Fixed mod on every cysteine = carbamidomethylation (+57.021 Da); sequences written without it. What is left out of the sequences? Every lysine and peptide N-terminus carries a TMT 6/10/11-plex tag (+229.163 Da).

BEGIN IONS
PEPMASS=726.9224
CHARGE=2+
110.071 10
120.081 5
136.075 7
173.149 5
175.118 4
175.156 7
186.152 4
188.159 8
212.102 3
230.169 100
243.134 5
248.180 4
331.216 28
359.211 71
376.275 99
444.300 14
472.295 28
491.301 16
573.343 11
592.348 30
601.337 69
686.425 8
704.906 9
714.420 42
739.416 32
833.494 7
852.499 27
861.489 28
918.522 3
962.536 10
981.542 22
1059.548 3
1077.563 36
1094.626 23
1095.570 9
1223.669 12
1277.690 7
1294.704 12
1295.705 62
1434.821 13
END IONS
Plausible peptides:
1. EIELFTDK (prob. 99%)
Mods: only the fixed ones | Formula: C61[13C]8H111N11[15N]2O20 | Calculated monoisotopic mass: 1451.8277 Da | Bond coverage: 7 of 7 | Source protein: C-type lectin domain-containing protein (NEMVEDRAFT_v1g198924, A7RLP1) | Organism: Nematostella vectensis | Measured neutral mass: 1451.830 Da | Order not shown by the fragments: none
Peaks accounted for:
376.275 → y_1 +K
491.301 → y_2 +D
592.348 → y_3 +T
739.416 → y_4 +F
852.499 → y_5 +L
981.542 → y_6 +E
1094.626 → y_7 +I
359.211 → b_1 +E
472.295 → b_2 +I
601.337 → b_3 +E
714.420 → b_4 +L
861.489 → b_5 +F
962.536 → b_6 +T
1077.563 → b_7 +D
1059.548 → b_7-18
331.216 → a_1
444.300 → a_2
573.343 → a_3
686.425 → a_4
833.494 → a_5
243.134 → internal-IE
120.081 → immonium F
230.169 → intact tag

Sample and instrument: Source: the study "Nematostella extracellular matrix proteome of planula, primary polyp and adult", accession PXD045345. Material from Nematostella vectensis was analysed. Recorded for this sample: material: decellularized mesoglea (extracellular matrix). For digestion, trypsin was used. Measurements were performed with Q Exactive as the instrument.